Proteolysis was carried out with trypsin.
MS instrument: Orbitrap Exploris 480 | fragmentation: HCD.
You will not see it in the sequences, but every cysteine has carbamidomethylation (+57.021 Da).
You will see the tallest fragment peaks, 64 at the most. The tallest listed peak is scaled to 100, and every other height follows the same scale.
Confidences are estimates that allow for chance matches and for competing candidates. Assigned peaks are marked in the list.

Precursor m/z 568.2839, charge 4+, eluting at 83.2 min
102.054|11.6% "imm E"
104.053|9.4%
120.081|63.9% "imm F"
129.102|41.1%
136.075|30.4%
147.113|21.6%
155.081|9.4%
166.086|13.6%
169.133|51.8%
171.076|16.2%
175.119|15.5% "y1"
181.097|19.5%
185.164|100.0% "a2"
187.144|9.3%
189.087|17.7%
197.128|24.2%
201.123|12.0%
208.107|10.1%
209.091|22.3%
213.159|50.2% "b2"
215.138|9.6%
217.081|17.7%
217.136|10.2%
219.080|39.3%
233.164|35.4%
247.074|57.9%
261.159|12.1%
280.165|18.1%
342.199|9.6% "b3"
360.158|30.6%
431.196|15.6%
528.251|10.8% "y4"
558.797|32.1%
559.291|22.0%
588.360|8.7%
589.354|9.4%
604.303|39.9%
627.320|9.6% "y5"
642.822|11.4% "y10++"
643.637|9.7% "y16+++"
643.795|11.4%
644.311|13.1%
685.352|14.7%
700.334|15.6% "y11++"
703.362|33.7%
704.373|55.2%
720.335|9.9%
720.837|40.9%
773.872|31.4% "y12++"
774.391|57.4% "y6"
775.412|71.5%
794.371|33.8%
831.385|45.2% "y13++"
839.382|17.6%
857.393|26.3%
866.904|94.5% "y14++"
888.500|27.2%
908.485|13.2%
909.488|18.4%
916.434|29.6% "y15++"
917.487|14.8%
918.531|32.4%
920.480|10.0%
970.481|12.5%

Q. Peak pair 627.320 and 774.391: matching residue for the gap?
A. The step is 147.071; phenylalanine (F) has residue mass 147.068 and matches it.

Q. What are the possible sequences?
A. LVEPVADFDRPQEFVEHSR, high

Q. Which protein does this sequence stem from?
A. Transmembrane protein (RL3767, Q1MCS3, Rhizobium johnstonii), residues 282 to 300 (not unique: other genes encoding it, 11).

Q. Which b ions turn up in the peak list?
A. b2 and b3.